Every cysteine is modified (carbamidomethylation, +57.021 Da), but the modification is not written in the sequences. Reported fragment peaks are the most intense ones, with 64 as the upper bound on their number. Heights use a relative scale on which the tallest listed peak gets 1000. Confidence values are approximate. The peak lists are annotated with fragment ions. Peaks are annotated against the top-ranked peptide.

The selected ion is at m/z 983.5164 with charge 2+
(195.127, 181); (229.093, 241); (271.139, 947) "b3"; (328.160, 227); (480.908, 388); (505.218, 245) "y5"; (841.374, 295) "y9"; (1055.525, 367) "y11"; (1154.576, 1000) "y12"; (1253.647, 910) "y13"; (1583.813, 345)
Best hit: AAQLSELVVTLGAHAGDEGK
Conf.: high
Modified residues: none
Elemental formula: C84H140N24O30
Error: +0.8 ppm
From protein: Large ribosomal subunit protein bL9 (rplI, Q9HUN2)
Residues: 69-88
Observed mass: 1965.018 Da
Order taken from the database: A1-Q3, L4-L7, T10-L11, G12-A15, G16-K20

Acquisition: organism=Pseudomonas aeruginosa PAO1. Sample details: material: cells; medium: M9 minimal medium; time: 16 h (mid-log phase). Cleavage enzyme: trypsin. These spectra were measured on Q Exactive.